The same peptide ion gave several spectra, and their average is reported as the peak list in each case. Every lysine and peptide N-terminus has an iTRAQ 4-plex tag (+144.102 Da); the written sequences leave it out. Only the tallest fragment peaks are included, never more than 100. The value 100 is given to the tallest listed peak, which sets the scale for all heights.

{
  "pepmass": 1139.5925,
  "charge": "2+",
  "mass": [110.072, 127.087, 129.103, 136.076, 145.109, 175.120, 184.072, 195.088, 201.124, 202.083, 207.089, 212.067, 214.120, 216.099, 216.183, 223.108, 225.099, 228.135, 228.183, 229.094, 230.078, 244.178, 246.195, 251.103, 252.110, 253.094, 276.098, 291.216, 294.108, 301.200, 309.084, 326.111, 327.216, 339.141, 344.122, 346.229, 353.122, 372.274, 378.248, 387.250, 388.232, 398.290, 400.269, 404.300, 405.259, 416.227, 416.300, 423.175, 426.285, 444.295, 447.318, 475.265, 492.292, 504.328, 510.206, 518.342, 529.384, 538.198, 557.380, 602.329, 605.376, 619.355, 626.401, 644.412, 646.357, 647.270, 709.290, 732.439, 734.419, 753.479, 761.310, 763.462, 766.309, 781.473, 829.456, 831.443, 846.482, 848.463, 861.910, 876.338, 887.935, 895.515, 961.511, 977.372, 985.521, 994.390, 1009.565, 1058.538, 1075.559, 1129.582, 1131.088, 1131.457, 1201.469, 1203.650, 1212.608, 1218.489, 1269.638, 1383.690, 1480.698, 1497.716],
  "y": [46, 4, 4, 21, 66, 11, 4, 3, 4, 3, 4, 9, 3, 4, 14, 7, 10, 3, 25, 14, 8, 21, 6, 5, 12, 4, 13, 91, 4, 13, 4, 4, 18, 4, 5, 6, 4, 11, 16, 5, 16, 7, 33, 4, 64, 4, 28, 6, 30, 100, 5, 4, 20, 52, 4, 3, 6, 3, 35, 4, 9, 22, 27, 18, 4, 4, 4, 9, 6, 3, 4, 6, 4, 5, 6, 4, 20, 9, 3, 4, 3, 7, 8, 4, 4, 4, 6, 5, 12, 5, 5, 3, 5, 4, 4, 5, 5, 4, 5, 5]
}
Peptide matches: {"VTVISHNNGHNDNLDVNK": "very high"}
Chemical formula: C90[13C]6H156N30[15N]2O32
Calculated monoisotopic mass: 2277.1705 Da
Share of listed intensity explained: 71%
Cleavages seen: 16 of 17
Protein: Serine-repeat antigen protein 6 (SERA6, Q9TY96)
Residues: 27-44
Organism: Plasmodium falciparum
Stretches of unproven order: T2-V3
Ions assigned: 291.216 -> y1, 405.259 -> y2, 504.328 -> y3, 619.355 -> y4, 732.439 -> y5, 846.482 -> y6, 961.511 -> y7, 1075.559 -> y8, 1212.608 -> y9, 1269.638 -> y10, 1383.690 -> y11, 1497.716 -> y12, 244.178 -> b1, 444.295 -> b3, 557.380 -> b4, 644.412 -> b5, 781.473 -> b6, 895.515 -> b7, 1009.565 -> b8, 1203.650 -> b10, 602.329 -> b10(2+), 887.935 -> b15(2+), 387.250 -> y2-H2O, 388.232 -> y2-NH3, 829.456 -> y6-NH3, 1480.698 -> y12-NH3, 327.216 -> b2-H2O, 426.285 -> b3-H2O, 626.401 -> b5-H2O, 763.462 -> b6-H2O, 216.183 -> a1, 416.300 -> a3, 529.384 -> a4, 753.479 -> a6, 1131.088 -> precursor-NH3(2+), 195.088 -> GH internal, 201.124 -> TV internal, 202.083 -> ND-CO internal, 207.089 -> SH-H2O internal, 214.120 -> VN internal, 225.099 -> SH internal, 228.135 -> NL internal, 229.094 -> NN internal, 230.078 -> ND internal, 252.110 -> HN internal, 339.141 -> SHN internal, 344.122 -> NDN internal, 423.175 -> HNNG internal, 110.072 -> imm. H, 145.109 -> whole tag

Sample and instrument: Species of origin: Plasmodium falciparum. Precursors were fragmented using HCD.